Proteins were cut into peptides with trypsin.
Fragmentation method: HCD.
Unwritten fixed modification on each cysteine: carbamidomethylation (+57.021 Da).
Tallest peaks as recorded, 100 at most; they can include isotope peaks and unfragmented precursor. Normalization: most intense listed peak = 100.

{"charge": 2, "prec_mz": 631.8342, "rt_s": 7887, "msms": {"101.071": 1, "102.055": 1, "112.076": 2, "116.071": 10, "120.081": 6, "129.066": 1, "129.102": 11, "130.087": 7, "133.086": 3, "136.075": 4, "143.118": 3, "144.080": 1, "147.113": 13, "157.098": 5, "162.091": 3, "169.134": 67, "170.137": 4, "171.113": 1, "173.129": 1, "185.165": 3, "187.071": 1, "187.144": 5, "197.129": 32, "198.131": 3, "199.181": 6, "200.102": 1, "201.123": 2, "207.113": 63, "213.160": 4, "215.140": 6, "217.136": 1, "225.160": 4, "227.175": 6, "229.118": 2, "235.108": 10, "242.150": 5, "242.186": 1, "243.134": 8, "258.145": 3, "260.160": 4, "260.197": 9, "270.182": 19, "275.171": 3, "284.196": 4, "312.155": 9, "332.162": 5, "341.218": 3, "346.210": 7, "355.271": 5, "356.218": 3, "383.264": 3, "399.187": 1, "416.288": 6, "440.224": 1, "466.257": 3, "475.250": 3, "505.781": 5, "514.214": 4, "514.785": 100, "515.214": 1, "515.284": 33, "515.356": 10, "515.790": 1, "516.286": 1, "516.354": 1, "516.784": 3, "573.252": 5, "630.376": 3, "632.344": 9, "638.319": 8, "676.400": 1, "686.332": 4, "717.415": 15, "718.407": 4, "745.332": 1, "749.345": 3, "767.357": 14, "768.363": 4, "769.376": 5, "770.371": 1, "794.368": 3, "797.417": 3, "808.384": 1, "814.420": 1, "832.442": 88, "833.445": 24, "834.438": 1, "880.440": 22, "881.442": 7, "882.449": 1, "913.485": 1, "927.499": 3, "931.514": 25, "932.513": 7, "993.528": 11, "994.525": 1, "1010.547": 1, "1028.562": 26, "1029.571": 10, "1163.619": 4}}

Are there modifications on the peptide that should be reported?
Yes. To report: deamidation on N5.

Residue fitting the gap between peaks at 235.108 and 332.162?
A residue mass of 97.053, that of proline (P), matches the observed gap of 97.054.

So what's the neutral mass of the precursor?
Take the m/z, subtract 1.00728, multiply what remains by 2, and you get 1261.654 Da.

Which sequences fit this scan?
SFPVN(+0.98)SDVGVLK
Posterior probability: 99%

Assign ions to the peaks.
m/z 514.785: y10++
m/z 832.442: y8
m/z 169.134: int(PV-CO)
m/z 207.113: a2
m/z 515.284: y10++ M+1
m/z 197.129: int(PV)
m/z 1028.562: y10
m/z 931.514: y9
m/z 833.445: y8 M+1
m/z 270.182: int(GVL)
m/z 717.415: y7
m/z 147.113: y1
m/z 129.102: y1-H2O
m/z 1029.571: y10 M+1
m/z 235.108: b2
m/z 515.356: y5
m/z 312.155: int(PVN(+0.98))
m/z 260.197: y2
m/z 932.513: y9 M+1
m/z 130.087: y1-NH3
m/z 120.081: F immonium
m/z 416.288: y4
m/z 505.781: y10-H2O++
m/z 157.098: int(VG)
m/z 332.162: b3
m/z 170.137: int(PV-CO) M+1
m/z 514.214: int(PVN(+0.98)SD)
m/z 213.160: int(VL)
m/z 198.131: int(PV) M+1
m/z 185.165: int(VL-CO)
m/z 466.257: y9++
m/z 515.790: y10++ M+2
m/z 242.186: y2-H2O
m/z 1010.547: y10-H2O
m/z 399.187: int(PVN(+0.98)S)
m/z 515.214: int(PVN(+0.98)SD) M+1